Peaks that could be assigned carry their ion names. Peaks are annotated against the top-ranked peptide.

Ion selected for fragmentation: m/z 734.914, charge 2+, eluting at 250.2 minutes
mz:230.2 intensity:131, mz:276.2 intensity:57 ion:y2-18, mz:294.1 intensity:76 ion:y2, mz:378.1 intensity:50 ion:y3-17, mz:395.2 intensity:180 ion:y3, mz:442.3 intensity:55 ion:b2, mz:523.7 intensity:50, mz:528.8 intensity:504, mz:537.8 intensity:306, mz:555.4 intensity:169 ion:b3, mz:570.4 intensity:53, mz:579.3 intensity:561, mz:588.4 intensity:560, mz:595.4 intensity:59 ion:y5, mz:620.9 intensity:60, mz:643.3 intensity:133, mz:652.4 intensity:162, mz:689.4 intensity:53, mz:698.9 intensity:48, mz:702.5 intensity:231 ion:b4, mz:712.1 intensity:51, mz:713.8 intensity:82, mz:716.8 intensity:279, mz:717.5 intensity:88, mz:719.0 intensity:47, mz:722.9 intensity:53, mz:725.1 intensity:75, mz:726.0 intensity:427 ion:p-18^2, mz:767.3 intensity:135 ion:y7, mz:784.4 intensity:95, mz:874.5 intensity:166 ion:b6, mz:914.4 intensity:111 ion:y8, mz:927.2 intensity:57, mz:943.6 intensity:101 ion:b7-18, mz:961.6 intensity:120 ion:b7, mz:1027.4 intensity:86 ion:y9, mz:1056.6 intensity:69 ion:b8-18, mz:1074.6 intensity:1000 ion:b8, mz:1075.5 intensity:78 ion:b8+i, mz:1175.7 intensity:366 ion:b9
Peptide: (tmt)-VLLFGDSITQF
How sure: almost certain, 99%
PTMs: a TMT 6/10/11-plex tag on the N-terminus
Theoretical neutral mass: 1467.8176 Da
Explained intensity: 51%
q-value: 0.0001
From protein: Isoamyl acetate-hydrolyzing esterase 1 homolog (Iah1, Q711G3)
Residues: 18-28
Species: Rattus norvegicus
Cleavage: one end was not made by the enzyme

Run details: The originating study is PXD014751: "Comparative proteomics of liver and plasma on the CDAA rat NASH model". Origin (species): Rattus norvegicus. The sample: strain: Han Wistar (RjHan:WI); time: 12 weeks on diet; diet: CDAA and CSAA animals mixed in one TMT plex. Digestion of the proteins employed trypsin. The spectra come from Orbitrap Fusion Lumos, and fragmentation was by CID. Low-resolution MS/MS; allow 0.5 m/z on fragment masses.